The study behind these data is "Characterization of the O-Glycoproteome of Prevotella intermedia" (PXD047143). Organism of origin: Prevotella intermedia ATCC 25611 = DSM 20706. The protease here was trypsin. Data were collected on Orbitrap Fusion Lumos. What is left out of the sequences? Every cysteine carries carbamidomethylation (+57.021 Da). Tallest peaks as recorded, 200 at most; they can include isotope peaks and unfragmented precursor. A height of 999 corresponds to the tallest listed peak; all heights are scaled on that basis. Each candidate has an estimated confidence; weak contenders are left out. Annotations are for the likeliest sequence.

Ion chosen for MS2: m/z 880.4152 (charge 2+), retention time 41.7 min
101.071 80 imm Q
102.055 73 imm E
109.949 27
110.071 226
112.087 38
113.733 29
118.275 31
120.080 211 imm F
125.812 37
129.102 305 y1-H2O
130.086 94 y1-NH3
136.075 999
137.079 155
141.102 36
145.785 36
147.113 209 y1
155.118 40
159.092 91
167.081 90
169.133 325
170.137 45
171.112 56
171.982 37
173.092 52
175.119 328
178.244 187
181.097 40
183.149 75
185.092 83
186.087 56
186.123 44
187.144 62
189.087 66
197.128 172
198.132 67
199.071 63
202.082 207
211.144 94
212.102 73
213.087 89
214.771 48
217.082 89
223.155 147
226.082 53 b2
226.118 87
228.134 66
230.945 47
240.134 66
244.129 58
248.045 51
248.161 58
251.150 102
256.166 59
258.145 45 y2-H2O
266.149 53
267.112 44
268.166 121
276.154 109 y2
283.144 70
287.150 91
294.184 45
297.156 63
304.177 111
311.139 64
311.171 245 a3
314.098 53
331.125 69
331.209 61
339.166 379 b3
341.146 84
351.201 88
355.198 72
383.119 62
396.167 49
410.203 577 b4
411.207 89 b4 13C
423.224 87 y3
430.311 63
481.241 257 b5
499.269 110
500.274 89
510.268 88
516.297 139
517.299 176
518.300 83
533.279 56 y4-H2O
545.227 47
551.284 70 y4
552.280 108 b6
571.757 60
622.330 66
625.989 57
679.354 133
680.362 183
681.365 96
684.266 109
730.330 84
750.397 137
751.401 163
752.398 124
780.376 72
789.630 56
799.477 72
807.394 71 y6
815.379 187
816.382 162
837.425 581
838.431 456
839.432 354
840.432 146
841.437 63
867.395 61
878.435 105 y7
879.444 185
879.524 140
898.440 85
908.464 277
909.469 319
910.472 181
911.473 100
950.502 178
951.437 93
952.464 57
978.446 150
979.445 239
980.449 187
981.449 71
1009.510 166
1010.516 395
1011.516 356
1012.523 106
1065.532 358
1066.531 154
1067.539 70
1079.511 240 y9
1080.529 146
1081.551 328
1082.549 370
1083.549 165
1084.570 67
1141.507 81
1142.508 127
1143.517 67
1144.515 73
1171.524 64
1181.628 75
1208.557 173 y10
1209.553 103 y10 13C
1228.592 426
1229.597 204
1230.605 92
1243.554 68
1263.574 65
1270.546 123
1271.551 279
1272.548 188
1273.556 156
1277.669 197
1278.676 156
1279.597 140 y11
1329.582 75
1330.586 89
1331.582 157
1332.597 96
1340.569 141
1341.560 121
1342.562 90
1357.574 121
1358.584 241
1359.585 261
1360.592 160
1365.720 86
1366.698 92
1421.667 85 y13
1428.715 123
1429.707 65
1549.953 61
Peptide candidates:
1. (pyro)-ENIAAAESNAQQQFEK, 75%
Observed mass: 1758.816 Da